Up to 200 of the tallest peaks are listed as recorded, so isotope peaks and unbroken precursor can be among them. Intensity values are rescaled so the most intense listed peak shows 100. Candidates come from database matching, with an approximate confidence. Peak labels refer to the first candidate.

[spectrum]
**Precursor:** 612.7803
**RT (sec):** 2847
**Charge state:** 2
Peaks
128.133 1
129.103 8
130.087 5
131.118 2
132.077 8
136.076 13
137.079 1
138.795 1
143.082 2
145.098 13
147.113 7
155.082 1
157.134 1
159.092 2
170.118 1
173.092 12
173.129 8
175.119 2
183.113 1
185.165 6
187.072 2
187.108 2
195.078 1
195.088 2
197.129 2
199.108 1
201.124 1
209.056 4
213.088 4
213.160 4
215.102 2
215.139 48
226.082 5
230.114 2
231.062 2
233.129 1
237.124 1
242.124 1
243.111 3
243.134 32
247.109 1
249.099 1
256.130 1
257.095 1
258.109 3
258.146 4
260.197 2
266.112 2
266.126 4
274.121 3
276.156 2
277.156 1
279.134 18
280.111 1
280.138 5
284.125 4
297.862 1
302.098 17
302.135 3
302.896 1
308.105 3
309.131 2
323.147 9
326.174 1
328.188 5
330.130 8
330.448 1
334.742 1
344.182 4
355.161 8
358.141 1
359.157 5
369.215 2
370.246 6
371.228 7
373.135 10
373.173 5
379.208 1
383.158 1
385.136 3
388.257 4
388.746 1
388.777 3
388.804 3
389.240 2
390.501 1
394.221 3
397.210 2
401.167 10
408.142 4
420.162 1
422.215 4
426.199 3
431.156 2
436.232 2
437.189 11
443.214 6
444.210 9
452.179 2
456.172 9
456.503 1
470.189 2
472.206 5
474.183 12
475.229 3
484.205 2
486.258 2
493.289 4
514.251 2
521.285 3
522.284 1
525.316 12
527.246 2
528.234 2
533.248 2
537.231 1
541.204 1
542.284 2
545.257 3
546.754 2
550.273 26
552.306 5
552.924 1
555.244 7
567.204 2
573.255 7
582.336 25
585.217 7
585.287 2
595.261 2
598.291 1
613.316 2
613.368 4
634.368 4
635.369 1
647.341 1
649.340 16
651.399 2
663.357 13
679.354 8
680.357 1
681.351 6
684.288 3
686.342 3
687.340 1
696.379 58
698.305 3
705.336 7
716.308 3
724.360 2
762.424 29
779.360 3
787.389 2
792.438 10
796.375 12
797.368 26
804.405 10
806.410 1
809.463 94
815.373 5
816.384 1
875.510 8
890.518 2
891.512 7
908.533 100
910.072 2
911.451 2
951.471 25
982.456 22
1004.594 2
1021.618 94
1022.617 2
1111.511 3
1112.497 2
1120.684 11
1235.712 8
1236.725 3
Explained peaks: {"147.11": "y1", "276.16": "y2", "389.24": "y3", "552.31": "y4", "681.35": "y5", "796.38": "y6", "982.46": "y7", "243.11": "b2", "129.10": "y1-H2O", "130.09": "y1-NH3", "258.15": "y2-H2O", "371.23": "y3-H2O", "546.75": "y8-H2O^2+", "226.08": "b2-NH3", "136.08": "immonium Y", "159.09": "immonium W", "137.08": "immonium Y M+1"}
Leading candidate: NQWDEYIEK (0.90)
Modifications: none; Elemental formula: C55H77N13O19; Calculated mass: 1223.5459 Da; Cleavages seen: 7 of 8
Probable co-eluting peptide: IETAADDVLVINGHQIK (3+), giving b2 243.13, y2 260.20, b3 344.18, y3 388.26, b5 486.26, y4 525.32, y5 582.34, y6 696.38, b7 716.31, y7 809.46, y8 908.53, y9 1021.62, y10 1120.68, y11 1235.71

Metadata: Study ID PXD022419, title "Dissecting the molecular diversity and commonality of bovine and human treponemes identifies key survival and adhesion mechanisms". Conditions of this sample: organism: Treponema phagedenis; material: cell pellet. Digestion was done with trypsin. Analysis was carried out on Q Exactive.